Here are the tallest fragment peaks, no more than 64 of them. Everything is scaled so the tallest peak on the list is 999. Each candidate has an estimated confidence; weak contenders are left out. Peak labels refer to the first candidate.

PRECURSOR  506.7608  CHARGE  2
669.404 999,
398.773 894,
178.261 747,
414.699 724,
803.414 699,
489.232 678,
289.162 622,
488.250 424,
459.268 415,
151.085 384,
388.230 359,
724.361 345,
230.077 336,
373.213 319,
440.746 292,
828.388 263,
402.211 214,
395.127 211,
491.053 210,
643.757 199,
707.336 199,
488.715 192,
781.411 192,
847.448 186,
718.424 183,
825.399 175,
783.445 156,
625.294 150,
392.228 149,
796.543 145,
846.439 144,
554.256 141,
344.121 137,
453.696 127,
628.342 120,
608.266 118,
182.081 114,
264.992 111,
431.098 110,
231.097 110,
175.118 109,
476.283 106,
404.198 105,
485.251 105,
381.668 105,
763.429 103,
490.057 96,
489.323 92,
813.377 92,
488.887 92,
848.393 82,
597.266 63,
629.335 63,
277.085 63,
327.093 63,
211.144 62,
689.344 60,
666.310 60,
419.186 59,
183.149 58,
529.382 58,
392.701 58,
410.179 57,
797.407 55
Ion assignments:
- y1 +R, 175.12
- y2 +N, 289.16
- y3 +V, 388.23
- y4 +A, 459.27
- y6 +PL, 669.40
- y7 +N, 783.45
- y7^2+, 392.23
- b2 +DN, 230.08
- b3 +N, 344.12
- b5 +PL, 554.26
- b6 +A, 625.29
- b7 +V, 724.36
- b3-NH3, 327.09
- b6-NH3, 608.27
- b7-NH3, 707.34
Proposed peptides:
1. DNNPLAVNR, secure, 99%
Modified residues: none; Theoretical neutral mass: 1011.5098 Da; Mass error: -2.7 ppm; Bond coverage: 6 of 8; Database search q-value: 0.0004; Source protein: tRNA (guanine(6)-N(2))-methyltransferase THUMP3 (THUMPD3, Q9BV44); Organism: Homo sapiens; Stretches of unproven order: D1-N2, P4-L5

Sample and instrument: The sample is from Homo sapiens. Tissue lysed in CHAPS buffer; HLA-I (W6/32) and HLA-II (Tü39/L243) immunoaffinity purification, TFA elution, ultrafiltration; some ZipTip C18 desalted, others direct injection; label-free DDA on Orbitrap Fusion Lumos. Experimental condition: material: brain tumor tissue; clinical group: medulloblastoma; extract: HLA class I immunoprecipitation (W6/32). Keep in mind that nobody digested this sample with a protease before measuring it. The instrument in this experiment was Orbitrap Fusion Lumos; ions were fragmented by CID.